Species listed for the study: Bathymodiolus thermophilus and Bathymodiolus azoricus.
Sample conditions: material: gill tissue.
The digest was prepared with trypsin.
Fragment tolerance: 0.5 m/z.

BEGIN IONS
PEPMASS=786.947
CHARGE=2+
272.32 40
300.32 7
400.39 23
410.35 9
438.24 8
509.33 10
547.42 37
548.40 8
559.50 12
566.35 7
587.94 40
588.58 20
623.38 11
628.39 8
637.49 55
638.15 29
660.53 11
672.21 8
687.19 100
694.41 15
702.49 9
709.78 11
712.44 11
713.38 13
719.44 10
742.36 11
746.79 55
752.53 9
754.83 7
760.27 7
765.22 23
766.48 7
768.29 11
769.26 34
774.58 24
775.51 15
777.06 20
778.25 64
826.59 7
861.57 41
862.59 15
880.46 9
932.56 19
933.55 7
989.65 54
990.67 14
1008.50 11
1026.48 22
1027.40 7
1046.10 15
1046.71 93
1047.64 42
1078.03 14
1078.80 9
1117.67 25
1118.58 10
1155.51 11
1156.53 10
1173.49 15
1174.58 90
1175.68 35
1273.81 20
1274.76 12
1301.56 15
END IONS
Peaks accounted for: 400.39 is y3, 547.42 is y4, 660.53 is y5, 774.58 is y6, 861.57 is y7, 932.56 is y8, 989.65 is y9, 1046.71 is y10, 1117.67 is y11, 559.50 is y11^2, 1174.58 is y12, 587.94 is y12^2, 1273.81 is y13, 637.49 is y13^2, 687.19 is y14^2, 300.32 is b3, 712.44 is b9, 628.39 is y13-H2O^2, 509.33 is b6-H2O, 566.35 is b7-H2O, 623.38 is b8-H2O, 694.41 is b9-H2O, 272.32 is a3 or y2, 778.25 is p-H2O^2, 548.40 is y4 isotope, 775.51 is y6 isotope, 862.59 is y7 isotope, 933.55 is y8 isotope, 990.67 is y9 isotope, 1047.64 is y10 isotope, 1118.58 is y11 isotope, 1175.68 is y12 isotope, 1274.76 is y13 isotope
Assignment: TVVVGAGGASNIFKPR - 99%
Formula: C70H117N21O20; Calculated monoisotopic mass: 1571.8784 Da; Intensity explained: 69%; Cleavages seen: 12 of 15; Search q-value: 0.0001; Source protein: AprA (aprA, A8JZM3); Position in protein: 201-216; Order taken from the database: T1-V2, K14-R16